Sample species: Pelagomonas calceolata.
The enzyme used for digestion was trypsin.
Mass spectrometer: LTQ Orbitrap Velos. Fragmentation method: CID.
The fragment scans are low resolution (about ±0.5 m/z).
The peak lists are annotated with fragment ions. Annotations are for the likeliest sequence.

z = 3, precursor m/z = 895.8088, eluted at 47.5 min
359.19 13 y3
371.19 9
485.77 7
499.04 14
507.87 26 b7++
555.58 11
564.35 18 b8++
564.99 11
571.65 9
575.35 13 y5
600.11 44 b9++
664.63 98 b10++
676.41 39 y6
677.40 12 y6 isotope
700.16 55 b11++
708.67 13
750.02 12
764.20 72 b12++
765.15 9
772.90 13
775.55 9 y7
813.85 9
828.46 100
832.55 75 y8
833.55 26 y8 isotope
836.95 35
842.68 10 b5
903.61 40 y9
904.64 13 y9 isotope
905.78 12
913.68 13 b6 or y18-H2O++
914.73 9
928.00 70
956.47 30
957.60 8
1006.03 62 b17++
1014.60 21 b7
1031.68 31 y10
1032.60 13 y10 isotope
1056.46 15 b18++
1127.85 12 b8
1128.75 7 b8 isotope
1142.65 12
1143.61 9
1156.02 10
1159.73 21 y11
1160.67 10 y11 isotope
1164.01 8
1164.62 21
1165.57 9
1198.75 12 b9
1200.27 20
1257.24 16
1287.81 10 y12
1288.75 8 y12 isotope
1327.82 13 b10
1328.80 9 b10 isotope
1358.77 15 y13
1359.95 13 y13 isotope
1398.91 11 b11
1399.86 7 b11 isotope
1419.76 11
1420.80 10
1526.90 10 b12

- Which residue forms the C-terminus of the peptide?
  It is arginine (R).

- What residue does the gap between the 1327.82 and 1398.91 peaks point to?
  It works out to 71.09, which fits alanine (A) (residue mass 71.04).

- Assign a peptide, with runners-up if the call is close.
  1. [+229.1629]-RAEQQATLAEAQQQAGVTTDALR, very strong

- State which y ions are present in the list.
  y3, y5, y6, y7, y8, y9, y10, y11, y12 and y13.

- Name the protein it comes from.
  J domain-containing protein (PECAL_1P01420, A0A8J2WW62), residues 226 to 248; number of other genes with the same peptide: 1.